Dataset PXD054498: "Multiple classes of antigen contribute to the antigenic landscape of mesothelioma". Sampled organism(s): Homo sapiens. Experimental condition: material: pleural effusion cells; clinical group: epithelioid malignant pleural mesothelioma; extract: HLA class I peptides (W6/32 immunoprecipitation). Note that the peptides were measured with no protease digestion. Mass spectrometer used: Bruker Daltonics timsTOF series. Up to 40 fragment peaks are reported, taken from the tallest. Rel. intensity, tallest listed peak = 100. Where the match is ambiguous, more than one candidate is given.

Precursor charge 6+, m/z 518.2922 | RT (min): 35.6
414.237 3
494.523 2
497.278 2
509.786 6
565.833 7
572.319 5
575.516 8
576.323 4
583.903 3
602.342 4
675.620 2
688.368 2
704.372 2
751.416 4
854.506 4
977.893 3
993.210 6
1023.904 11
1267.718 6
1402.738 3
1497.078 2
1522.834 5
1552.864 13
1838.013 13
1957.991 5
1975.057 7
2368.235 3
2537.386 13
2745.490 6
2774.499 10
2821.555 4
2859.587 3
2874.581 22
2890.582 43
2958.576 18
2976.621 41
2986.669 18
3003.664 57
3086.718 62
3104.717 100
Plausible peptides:
#1 TIVIRRDYLHYIRKYNRFEKRHK, probable
Molecular formula: C142H226N46O33; Theoretical neutral mass: 3103.7420 Da; Error: -10.5 ppm; Share of listed intensity explained: 60%; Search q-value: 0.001; From protein: Small ribosomal subunit protein uS17 (RPS11, P62280); Location: 85-107
Interpreted peaks:
414.237 3 EKR internal
494.523 2 n/a
497.278 2 n/a
509.786 6 n/a
565.833 7 b(9)^2+
572.319 5 n/a
575.516 8 n/a
576.323 4 n/a
583.903 3 n/a
602.342 4 n/a
675.620 2 n/a
688.368 2 n/a
704.372 2 n/a
751.416 4 n/a
854.506 4 b(7)
977.893 3 n/a
993.210 6 n/a
1023.904 11 n/a
1267.718 6 b(10)
1402.738 3 b(21)-NH3^2+
1497.078 2 n/a
1522.834 5 n/a
1552.864 13 p^2+
1838.013 13 y(13)
1957.991 5 n/a
1975.057 7 y(14)
2368.235 3 n/a
2537.386 13 b(19)
2745.490 6 n/a
2774.499 10 y(20)-NH3
2821.555 4 b(21)
2859.587 3 n/a
2874.581 22 n/a
2890.582 43 y(21)
2958.576 18 b(22)
2976.621 41 n/a
2986.669 18 y(22)-NH3
3003.664 57 y(22)
3086.718 62 n/a
3104.717 100 p